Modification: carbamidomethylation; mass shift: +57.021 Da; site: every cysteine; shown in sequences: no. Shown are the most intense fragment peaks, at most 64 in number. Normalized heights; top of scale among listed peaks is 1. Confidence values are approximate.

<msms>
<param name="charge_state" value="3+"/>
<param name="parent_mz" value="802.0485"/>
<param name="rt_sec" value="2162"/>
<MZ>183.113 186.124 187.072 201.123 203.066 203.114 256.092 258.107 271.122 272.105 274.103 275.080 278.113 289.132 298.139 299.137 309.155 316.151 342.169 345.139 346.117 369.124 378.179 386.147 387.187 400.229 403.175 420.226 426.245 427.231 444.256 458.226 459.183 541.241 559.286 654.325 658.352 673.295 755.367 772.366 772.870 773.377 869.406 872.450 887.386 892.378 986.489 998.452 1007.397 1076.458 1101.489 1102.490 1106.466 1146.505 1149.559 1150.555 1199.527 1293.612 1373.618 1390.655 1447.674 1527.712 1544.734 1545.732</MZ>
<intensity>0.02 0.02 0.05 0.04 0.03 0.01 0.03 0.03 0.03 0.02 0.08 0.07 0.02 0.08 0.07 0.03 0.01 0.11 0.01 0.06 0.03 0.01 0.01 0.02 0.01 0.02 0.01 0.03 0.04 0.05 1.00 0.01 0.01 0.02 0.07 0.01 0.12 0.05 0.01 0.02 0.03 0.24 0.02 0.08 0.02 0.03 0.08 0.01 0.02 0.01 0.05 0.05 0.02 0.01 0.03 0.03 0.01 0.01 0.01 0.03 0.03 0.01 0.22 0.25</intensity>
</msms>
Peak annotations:
- y4, 444.256
- y5 +D, 559.286
- y6 +V, 658.352
- y7 +D, 773.377
- y8 +V, 872.450
- y9 +N, 986.489
- y10 +Y, 1149.559
- y12 +GS, 1293.612
- y13 +P, 1390.655
- y14 +G, 1447.674
- y15 +P, 1544.734
- y15^2, 772.870
- y21^2, 1102.490
- b2 +LS, 201.123
- b3 +D, 316.151
- b4 +A, 387.187
- b5 +A, 458.226
- y4-H2O, 426.245
- y4-NH3, 427.231
- y7-H2O, 755.367
- y13-NH3, 1373.618
- y15-NH3, 1527.712
- b2-H2O, 183.113
- b3-H2O, 298.139
- internal-DA, 187.072
- internal-SD, 203.066
- internal-SDA-H2O, 256.092
- internal-DAA, 258.107
- internal-SDA, 274.103
- internal-NC, 275.080
- internal-YN, 278.113
- internal-CK, 289.132
- internal-GPGS, 299.137
- internal-PGPG, 309.155
- internal-SDAA, 345.139
- internal-ANC, 346.117
- internal-NCK, 403.175
- y10 isotope, 1150.555
- y15 isotope, 1545.732
Shortlist: {"LSDAANCKPGPGSYNVDVDPTAR": 0.99}
Mods: only the fixed ones; Calculated monoisotopic mass: 2403.1125 Da; Share of listed intensity explained: 87%; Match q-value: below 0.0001; Source protein: Sperm-tail PG-rich repeat (LMXM_34_0430, E9B5S9); Position in protein: 550-572; Species: Leishmania mexicana
Likely interfering peptide: SGSSSSNENTSFSWK/2 at m/z 802.84, with y3 420.226, y5 654.325, y8 998.452, y10 1199.527

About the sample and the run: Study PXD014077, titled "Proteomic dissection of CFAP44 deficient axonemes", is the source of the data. Sample source (organism): Leishmania mexicana MHOM/GT/2001/U1103. Conditions of this sample: strain: MHOM/GT/2001/U1103 Cas9 T7; material: flagellar skeletons (axonemes) of promastigotes; genotype: parental (Cas9 T7); extract: detergent- and salt-insoluble flagellar skeleton fraction. Proteins were proteolysed with trypsin. Fragmentation was carried out by HCD, with Q Exactive as the instrument.